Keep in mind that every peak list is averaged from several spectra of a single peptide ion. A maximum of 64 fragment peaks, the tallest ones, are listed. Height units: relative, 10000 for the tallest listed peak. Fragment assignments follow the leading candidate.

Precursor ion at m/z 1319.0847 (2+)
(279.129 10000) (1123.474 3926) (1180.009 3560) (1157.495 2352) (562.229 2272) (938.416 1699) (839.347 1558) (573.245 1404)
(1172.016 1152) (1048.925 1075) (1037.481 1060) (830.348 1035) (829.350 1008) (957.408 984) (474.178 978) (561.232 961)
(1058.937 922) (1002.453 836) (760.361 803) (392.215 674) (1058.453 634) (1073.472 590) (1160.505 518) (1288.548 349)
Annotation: y2 279.129 | y3 392.215 | y7 839.347 | y8 938.416 | y9 1037.481 | b5 474.178 | b6 573.245 | b8 829.350 | b9 957.408 | b11 1157.495 | b8 iso1 830.348
Assignment: ASEGEVQQQEAEADQVVDSNMLPY
Assignment confidence: probable
Alternative assignments: none in contention
Modified residues: none
Calculated mass: 2636.1548 Da
Stretches of unproven order: A1-E5, E10-A11, E12-Q15, D18-M21, P23-Y24

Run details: The origin of the sample is Zea mays. The data were collected using CID fragmentation.